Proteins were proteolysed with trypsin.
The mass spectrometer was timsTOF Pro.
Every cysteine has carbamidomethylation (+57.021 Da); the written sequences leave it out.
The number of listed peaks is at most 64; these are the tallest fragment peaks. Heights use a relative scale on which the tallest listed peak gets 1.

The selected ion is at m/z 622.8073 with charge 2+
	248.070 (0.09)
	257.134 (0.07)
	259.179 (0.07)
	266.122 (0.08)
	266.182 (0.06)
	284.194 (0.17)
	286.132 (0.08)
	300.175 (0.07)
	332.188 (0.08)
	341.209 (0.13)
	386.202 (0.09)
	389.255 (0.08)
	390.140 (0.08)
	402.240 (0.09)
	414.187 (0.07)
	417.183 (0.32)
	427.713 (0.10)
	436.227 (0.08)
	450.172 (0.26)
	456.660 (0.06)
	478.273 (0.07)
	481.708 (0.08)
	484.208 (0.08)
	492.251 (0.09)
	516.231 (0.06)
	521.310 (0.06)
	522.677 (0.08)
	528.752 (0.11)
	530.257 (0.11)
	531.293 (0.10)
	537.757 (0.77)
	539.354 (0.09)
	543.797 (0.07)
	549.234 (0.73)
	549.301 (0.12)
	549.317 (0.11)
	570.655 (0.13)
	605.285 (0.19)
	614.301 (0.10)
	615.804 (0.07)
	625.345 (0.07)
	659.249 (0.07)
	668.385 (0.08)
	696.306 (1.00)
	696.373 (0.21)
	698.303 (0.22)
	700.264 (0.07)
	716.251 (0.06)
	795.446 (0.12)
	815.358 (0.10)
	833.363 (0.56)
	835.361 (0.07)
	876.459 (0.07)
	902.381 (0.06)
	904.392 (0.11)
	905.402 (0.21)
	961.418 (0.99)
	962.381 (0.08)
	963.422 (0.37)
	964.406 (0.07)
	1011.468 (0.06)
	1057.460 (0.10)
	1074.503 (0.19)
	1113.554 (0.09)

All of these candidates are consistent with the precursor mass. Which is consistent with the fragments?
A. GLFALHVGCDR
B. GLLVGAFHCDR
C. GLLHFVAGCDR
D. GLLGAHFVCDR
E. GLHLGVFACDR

Which one? D, GLLGAHFVCDR. The counts of b and y ions that match are 4 for A, 6 for B, 6 for C, 13 for D and 5 for E.

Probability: 0.99
Marked peaks: 266.122 = internal GAH, 266.182 = b3-H2O, 284.194 = b3, 341.209 = b4, 417.183 = y6^2, 450.172 = y3, 521.310 = a6, 528.752 = y9-H2O^2, 531.293 = b6-H2O, 537.757 = y9^2, 549.234 = y4, 549.317 = b6, 614.301 = precursor-NH3^2, 668.385 = a7, 696.306 = y5, 696.373 = b7, 795.446 = b8, 815.358 = y6-H2O, 833.363 = y6, 904.392 = y7, 961.418 = y8, 1057.460 = y9-NH3, 1074.503 = y9